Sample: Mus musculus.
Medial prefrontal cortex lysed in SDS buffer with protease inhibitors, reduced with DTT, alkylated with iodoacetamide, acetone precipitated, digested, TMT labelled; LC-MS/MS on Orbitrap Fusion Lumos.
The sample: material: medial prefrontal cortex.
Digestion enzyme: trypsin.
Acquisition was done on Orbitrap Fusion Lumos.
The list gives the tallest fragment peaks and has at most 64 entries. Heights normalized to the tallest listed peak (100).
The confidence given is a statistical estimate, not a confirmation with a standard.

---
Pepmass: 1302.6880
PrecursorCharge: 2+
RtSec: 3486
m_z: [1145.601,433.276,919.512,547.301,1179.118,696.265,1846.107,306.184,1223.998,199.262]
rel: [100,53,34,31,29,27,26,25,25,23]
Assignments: b1 = 433.28, y5 = 547.30, y9 = 919.51, y11 = 1145.60
Peptide: (tmtpro)-QLENVLDDLDPESATLPAGFR
Assignment confidence: 60%
Other possibilities: another sequence or form, 40%